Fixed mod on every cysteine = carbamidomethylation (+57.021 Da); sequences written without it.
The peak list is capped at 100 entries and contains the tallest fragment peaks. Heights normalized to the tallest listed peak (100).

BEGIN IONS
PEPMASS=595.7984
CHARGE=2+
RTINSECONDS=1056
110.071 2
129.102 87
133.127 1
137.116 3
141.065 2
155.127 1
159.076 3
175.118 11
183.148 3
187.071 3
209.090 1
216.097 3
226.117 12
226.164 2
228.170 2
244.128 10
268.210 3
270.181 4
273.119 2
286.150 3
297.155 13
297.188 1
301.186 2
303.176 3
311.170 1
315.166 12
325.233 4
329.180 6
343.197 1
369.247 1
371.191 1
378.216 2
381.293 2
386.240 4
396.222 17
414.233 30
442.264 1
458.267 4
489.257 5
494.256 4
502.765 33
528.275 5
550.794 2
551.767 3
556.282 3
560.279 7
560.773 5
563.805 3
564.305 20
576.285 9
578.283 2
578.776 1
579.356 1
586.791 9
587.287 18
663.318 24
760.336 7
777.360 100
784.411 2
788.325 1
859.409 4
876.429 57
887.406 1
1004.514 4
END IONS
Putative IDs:
  ADKVNSSWQR	very high
PTMs: none; Chemical formula: C50H79N17O17; Calculated mass: 1189.5840 Da; Explained intensity: 67%; Bond coverage: 9 of 9; Source protein: Pyridoxal phosphate homeostasis protein (PLPBP, O94903); Protein positions: 123-132; Organism: Homo sapiens; Measured neutral mass: 1189.582 Da; Residues the ladder does not order: none
Fragment annotation: {"a2": 159.08, "y1": 175.12, "b2": 187.07, "KV internal": 228.17, "DK internal": 244.13, "y2-NH3": 286.15, "b3-H2O": 297.16, "y2": 303.18, "b3": 315.17, "DKV internal": 343.20, "a4": 386.24, "b4-H2O": 396.22, "b4": 414.23, "y3": 489.26, "y8-NH3²⁺": 494.26, "y8²⁺": 502.77, "b5": 528.28, "y9-NH3²⁺": 551.77, "y9²⁺": 560.28, "y4": 576.29, "prec-H2O²⁺": 586.79, "prec-NH3²⁺": 587.29, "y5": 663.32, "y6-NH3": 760.34, "y6": 777.36, "y7-NH3": 859.41, "y7": 876.43, "y8": 1004.51}

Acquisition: The specimen is from Homo sapiens. Experimental condition: extract: whole proteome; method: triplex SILAC (light/medium/heavy), basic reversed-phase fractionation, Q Exactive; silac mix: light lenalidomide 1 uM, medium lenalidomide 10 uM, heavy DMSO; fraction: 13. The fragments were produced by HCD.